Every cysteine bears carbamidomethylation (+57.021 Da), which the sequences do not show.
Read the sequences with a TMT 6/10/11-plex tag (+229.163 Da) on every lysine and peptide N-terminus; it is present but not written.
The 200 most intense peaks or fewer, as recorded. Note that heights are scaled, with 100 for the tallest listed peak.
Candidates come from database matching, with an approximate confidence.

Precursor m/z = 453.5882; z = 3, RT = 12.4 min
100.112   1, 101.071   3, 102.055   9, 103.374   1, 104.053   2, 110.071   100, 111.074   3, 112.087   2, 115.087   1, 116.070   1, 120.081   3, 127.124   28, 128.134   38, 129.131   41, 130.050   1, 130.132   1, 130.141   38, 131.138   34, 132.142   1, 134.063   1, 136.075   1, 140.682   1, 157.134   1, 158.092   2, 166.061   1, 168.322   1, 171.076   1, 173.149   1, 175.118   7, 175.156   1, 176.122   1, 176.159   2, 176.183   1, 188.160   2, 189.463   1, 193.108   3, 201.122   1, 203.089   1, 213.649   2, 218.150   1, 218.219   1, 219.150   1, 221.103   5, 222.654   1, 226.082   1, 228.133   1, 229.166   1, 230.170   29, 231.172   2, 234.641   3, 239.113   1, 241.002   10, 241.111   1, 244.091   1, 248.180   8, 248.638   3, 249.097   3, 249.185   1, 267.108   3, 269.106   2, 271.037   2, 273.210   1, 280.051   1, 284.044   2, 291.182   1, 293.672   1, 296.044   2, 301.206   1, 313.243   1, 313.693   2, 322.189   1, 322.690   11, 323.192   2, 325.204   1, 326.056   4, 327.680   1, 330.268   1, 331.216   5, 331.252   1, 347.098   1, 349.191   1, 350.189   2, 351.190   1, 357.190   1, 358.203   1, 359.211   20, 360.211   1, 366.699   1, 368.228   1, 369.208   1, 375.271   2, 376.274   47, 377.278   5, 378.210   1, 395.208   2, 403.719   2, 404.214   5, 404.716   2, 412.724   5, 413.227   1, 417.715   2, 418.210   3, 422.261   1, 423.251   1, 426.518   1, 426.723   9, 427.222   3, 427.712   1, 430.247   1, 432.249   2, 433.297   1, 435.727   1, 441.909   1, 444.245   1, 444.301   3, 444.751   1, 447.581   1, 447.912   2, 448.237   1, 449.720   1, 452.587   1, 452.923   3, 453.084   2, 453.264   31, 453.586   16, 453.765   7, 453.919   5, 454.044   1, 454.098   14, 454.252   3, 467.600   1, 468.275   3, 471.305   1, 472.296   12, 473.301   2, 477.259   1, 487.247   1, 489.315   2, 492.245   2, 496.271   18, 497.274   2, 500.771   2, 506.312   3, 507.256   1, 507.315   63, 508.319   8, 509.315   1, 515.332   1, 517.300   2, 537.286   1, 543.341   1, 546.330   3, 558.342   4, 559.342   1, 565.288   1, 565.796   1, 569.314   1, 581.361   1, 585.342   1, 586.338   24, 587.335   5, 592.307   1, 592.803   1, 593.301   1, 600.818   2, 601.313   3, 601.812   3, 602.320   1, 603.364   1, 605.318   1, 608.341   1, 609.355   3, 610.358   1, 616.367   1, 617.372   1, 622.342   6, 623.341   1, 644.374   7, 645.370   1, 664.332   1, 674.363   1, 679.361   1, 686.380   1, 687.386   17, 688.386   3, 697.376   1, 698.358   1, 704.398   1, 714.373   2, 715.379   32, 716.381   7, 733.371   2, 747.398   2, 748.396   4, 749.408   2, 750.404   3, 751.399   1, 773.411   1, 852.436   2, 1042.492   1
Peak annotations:
y1+: 376.27
y2+: 507.32
y3+: 644.37
y3++: 322.69
y4+: 773.41
y6++: 500.77
b1+: 359.21
b2+: 472.30
b3+: 586.34
b4+: 715.38
b5+: 852.44
b5++: 426.72
b6++: 492.25
y4-H2O++: 378.21
b3-NH3+: 569.31
b4-H2O+: 697.38
b4-NH3+: 698.36
b5-H2O++: 417.72
b5-NH3++: 418.21
a1+: 331.22
a2+: 444.30
a3+: 558.34
a4+: 687.39
p-H2O+++: 447.58
p-NH3+++: 447.91
p+++: 453.59
internal NE-H2O: 226.08
internal IN: 228.13
internal EH-CO: 239.11
internal HM-CO: 241.11
internal NE: 244.09
internal EH-H2O: 249.10
internal EH: 267.11
internal HM: 269.11
imm E: 102.06
imm M: 104.05
imm H: 110.07
cleaved tag: 230.17
tag reporter: 127.12
tag reporter: 128.13
tag reporter: 129.13
tag reporter: 130.13
tag reporter: 130.14
tag reporter: 131.14
imm H iso1: 111.07
tag reporter iso1: 132.14
cleaved tag iso1: 231.17
y3++ iso1: 323.19
b1+ iso1: 360.21
y1+ iso1: 377.28
b5++ iso1: 427.22
p+++ iso1: 453.92
p+++ iso2: 454.25
b2+ iso1: 473.30
y2+ iso1: 508.32
a3+ iso1: 559.34
a4+ iso1: 688.39
b4+ iso1: 716.38
Proposed peptides:
  EINEHMK (confidence 0.99)
Modified residues: only the fixed ones
Elemental formula: C53[13C]8H101N13[15N]2O17S
Calculated monoisotopic mass: 1357.7430 Da
Protein's organism: Gallus gallus

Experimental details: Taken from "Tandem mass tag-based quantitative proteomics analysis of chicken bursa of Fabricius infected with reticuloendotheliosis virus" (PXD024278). Species of origin: Gallus gallus. Recorded for this sample: strain: specific-pathogen-free chicken; material: bursa of Fabricius; fraction: 5. Digestion enzyme: trypsin. Tandem mass spectra were obtained on Q Exactive Plus by means of HCD fragmentation.